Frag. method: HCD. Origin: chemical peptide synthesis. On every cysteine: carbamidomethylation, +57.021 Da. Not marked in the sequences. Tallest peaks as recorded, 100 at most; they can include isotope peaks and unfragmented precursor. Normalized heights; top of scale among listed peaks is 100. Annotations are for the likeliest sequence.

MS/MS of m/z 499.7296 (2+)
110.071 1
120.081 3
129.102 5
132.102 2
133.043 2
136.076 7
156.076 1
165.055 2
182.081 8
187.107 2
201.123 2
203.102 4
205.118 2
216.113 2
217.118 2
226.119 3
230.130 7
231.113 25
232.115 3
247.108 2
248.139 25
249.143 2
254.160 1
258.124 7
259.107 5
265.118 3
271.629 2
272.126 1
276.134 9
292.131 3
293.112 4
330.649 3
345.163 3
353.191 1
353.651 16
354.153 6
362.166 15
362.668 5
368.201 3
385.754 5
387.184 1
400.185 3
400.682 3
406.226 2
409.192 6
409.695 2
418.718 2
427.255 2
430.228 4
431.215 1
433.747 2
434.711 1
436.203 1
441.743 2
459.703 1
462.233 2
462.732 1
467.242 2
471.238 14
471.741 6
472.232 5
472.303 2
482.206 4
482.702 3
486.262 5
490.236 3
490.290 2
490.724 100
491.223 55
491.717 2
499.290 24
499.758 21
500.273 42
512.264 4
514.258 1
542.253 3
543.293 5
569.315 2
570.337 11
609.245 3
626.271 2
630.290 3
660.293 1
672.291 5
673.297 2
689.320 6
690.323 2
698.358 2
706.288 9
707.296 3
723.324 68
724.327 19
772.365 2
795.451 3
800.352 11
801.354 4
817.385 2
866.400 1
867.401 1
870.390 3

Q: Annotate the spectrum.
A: imm(F) (120.081) | imm(C(cam)) (133.043) | imm(Y) (136.076) | y1 (182.081) | a2 (248.139) | a2 isotope (249.143) | internal PR (254.160) | b2-H2O (258.124) | b2-NH3 (259.107) | b2 (276.134) | y2-H2O (292.131) | y2-NH3 (293.112) | b5^2 (345.163) | y5-NH3^2 (353.651) | y5-NH3^2 isotope (354.153) | y5^2 (362.166) | y5^2 isotope (362.668) | b6-H2O^2 (400.185) | b6^2 (409.192) | b6^2 isotope (409.695) | parent-H2O^2 (490.724) | parent-H2O^2 isotope (491.223) | b4-NH3 (512.264) | internal PRCQ (542.253) | y4-NH3 (609.245) | y4 (626.271) | b5-NH3 (672.291) | b5-NH3 isotope (673.297) | b5 (689.320) | b5 isotope (690.323) | y5 (723.324) | y5 isotope (724.327) | b6-NH3 (800.352) | b6-NH3 isotope (801.354) | b6 (817.385) | y6 (870.390)

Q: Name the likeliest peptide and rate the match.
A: {"QFPRCQY": "99%"}

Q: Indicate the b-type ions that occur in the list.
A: b2, b5 and b6.

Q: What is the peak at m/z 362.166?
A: Peak m/z 362.166 -> y5^2: the last 5 residues (PRCQY), charge 2+.